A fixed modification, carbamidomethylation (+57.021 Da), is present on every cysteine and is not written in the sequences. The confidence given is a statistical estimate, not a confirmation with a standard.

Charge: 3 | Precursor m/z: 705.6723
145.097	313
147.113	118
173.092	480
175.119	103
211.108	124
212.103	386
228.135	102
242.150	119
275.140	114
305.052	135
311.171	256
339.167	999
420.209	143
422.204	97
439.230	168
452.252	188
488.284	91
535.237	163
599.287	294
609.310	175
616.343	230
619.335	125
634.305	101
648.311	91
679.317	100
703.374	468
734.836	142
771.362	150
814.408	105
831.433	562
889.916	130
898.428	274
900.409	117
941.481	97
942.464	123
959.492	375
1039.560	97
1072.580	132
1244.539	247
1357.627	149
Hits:
  TAFPNVQINTEEHVDASDK | very high, 99%
Formula: C90H139N25O34; Precursor mass error: +1.6 ppm; Matched intensity: 41%; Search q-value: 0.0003; Stretches of unproven order: T1-A2, P4-Q7, N9-E11, A16-D18
Fragment ions:
145.097: a2
147.113: y1
173.092: b2
311.171: PNV internal
420.209: y4
439.230: PNVQ internal
535.237: y5
599.287: y16^3
634.305: y6
648.311: y17^3
679.317: y12^2
734.836: y13-NH3^2
771.362: y7
889.916: y16-NH3^2
898.428: y16^2
900.409: y8
1244.539: y11
1357.627: y12

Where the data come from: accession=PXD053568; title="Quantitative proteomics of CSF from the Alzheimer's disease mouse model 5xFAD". The sample was taken from Mus musculus. 5 µL CSF digested with LysC/trypsin in ammonium bicarbonate with deoxycholate, reduced and alkylated, STAGE-tip C18 desalting; EASY-nLC 1000, 120 min gradient, Q Exactive HF, DDA and DIA; label-free quantification. Conditions of this sample: material: cerebrospinal fluid. The peptides come from proteins digested with trypsin. Tandem mass spectra were obtained on Q Exactive HF by means of HCD fragmentation.